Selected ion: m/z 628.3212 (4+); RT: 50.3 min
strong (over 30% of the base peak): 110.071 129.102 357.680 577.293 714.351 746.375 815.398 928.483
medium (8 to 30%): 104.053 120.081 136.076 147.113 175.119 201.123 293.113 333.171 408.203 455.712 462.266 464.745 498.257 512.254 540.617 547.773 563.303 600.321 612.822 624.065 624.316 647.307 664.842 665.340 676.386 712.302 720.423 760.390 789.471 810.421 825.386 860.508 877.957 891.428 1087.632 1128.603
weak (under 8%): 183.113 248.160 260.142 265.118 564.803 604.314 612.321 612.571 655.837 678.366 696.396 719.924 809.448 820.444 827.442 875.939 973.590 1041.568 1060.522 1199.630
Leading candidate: KM[Oxidation]LEEIMKYEASILTHDSSIR
Confidence: 99%
Intensity explained: 63%; Cleavages seen: 14 of 20; Protein: Fibrinogen gamma chain (FGG, P02679); Protein positions: 114-134; Protein's organism: Homo sapiens; Precursor neutral mass: 2509.256 Da; Order not shown by the fragments: K1-E5, S18-I20
Peak identities:
* 175.119 = y1
* 462.266 = y4
* 577.293 = y5
* 714.351 = y6
* 357.680 = y6^2+
* 815.398 = y7
* 408.203 = y7^2+
* 928.483 = y8
* 464.745 = y8^2+
* 1041.568 = y9
* 1128.603 = y10
* 564.803 = y10^2+
* 1199.630 = y11
* 600.321 = y11^2+
* 664.842 = y12^2+
* 746.375 = y13^2+
* 810.421 = y14^2+
* 540.617 = y14^3+
* 875.939 = y15^2+
* 647.307 = b5
* 760.390 = b6
* 891.428 = b7
* 655.837 = y12-H2O^2+
* 696.396 = b6-CH4SO
* 612.321 = p-CH4SO^4+
* 624.065 = p-NH3^4+
* 183.113 = SI-H2O internal
* 201.123 = SI internal
* 260.142 = MK internal
* 265.118 = YE-CO internal
* 293.113 = YE internal
* 104.053 = Imm-M
* 110.071 = Imm-H
* 136.076 = Imm-Y
* 612.571 = p-CH4SO^4+ isotope
* 612.822 = p-CH4SO^4+ 2nd isotope
* 624.316 = p-NH3^4+ isotope
* 665.340 = y12^2+ isotope

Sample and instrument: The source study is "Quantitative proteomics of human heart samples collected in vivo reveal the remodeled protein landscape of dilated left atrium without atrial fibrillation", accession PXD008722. The analysed material came from Homo sapiens. The sample: material: right atrium biopsy; clinical group: mitral valve regurgitation; fraction: 5. Protein cleavage by trypsin. The peptide ions were fragmented by HCD; the mass spectrometer was Q Exactive.